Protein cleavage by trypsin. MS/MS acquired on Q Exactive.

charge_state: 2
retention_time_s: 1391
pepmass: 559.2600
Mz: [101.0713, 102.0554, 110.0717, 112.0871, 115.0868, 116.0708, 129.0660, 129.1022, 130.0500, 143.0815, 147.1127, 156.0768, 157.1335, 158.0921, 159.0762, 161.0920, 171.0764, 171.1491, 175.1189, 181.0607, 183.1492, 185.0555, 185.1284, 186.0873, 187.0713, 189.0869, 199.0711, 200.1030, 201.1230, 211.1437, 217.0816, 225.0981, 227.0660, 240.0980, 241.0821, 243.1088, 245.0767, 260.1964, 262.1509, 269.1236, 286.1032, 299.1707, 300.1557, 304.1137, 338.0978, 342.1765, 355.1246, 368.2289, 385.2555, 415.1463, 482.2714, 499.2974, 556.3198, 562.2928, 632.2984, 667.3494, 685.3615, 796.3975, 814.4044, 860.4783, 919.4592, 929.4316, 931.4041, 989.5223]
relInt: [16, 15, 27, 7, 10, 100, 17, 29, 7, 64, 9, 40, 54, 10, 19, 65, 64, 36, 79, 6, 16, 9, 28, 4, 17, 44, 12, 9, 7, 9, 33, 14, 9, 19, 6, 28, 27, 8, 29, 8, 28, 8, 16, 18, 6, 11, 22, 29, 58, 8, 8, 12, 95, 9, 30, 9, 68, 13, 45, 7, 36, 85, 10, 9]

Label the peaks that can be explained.
y1+ at 175.12 | y3+ at 385.26 | y4+ at 499.30 | y5+ at 556.32 | y6+ at 685.36 | y7+ at 814.40 | y8+ at 929.43 | b2+ at 189.09 | b3+ at 304.11 | y1-NH3+ at 158.09 | y3-NH3+ at 368.23 | y4-NH3+ at 482.27 | y6-H2O+ at 667.35 | y7-H2O+ at 796.40 | b2-H2O+ at 171.08 | b3-H2O+ at 286.10 | b4-H2O+ at 415.15 | a2+ at 161.09 | internal EG-CO at 159.08 | internal PI-CO at 183.15 | internal EG at 187.07 | internal TD-H2O at 199.07 | internal PI at 211.14 | internal TD at 217.08 | internal DE-H2O at 227.07 | internal DE at 245.08 | internal GNP at 269.12 | imm E at 102.06 | imm R-NH3 at 112.09

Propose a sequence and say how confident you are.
{"STDEEGNPIR": "99%"}